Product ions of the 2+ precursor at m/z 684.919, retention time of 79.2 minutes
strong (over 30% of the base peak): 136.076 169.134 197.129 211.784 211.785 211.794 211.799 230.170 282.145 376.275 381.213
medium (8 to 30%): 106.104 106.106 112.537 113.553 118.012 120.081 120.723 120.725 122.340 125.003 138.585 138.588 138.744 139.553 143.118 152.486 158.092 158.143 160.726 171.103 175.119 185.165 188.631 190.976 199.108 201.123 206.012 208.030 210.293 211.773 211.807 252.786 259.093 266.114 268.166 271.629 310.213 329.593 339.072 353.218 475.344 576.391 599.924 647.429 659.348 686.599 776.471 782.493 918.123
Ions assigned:
376.275 → y1
475.344 → y2
576.391 → y3
647.429 → y4
776.471 → y5
282.145 → b3
381.213 → b4
353.218 → a4
230.170 → whole tag
First choice: [Acetyl]-AAPVIVEATVK[TMT6plex] (0.99)
Molecular formula: C60[13C]4H110N13[15N]O18
Calculated mass: 1367.8227 Da
Matched intensity: 26%
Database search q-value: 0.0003
Neutral mass: 1367.823 Da

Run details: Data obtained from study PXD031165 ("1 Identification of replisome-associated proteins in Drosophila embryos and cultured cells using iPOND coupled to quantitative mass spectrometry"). The biological material was derived from Drosophila melanogaster. Sample conditions: material: whole embryos; time: 3-5 h after egg laying (post-MZT); extract: iPOND streptavidin pull-down of EdU-labelled nascent chromatin; multiplexed conditions: EdU pulse and thymidine chase replicates. The digestion used trypsin. Fragmented by HCD.